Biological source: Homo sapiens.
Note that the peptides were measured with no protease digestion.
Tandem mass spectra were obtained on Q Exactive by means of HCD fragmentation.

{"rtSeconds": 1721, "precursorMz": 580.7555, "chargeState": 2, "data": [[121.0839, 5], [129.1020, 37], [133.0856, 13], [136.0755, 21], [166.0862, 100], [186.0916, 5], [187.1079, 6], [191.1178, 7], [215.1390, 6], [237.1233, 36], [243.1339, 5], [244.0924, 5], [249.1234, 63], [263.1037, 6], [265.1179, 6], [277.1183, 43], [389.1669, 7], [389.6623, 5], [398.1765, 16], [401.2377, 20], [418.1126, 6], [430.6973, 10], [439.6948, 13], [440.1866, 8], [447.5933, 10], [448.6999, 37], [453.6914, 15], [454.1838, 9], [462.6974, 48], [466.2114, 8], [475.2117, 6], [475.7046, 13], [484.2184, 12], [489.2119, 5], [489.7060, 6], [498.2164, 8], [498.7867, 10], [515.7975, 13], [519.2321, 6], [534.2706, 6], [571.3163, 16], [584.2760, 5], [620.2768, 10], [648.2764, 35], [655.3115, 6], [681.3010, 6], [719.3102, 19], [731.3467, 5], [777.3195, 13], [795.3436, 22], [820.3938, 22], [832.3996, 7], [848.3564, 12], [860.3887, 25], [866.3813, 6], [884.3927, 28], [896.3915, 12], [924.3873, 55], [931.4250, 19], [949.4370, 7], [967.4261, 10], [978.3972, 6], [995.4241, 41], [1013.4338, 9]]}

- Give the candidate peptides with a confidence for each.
  FETRM[Oxidation]NEAF (very high)

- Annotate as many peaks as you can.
  y1 166.09, y2 237.12, internal NE 244.09, a2 249.12, b2 277.12, b6-H2O^2 389.17, b6-NH3^2 389.66, b6^2 398.18, b7-H2O^2 453.69, b7-NH3^2 454.18, b7^2 462.70, b8-H2O^2 489.21, b8-NH3^2 489.71, b8^2 498.22, internal TRM[Oxidation]N 519.23, b4 534.27, b5 681.30, b6-CH4SO 731.35, b6 795.34, y7-CH4SO 820.39, b7-CH4SO 860.39, y7-H2O 866.38, y7 884.39, a7 896.39, b7 924.39, b8-CH4SO 931.43, y8-CH4SO 949.44, a8 967.43, b8-NH3 978.40, b8 995.42, y8 1013.43

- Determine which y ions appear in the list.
  y1, y2, y7 and y8.

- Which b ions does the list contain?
  b2, b4, b5, b6, b7 and b8.

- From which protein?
  Transcription intermediary factor 1-beta (TRIM28, Q13263), residues 792 to 800.

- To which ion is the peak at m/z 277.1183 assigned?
  For m/z 277.1183, the assignment is b2: the first 2 residues (FE), charge 1+.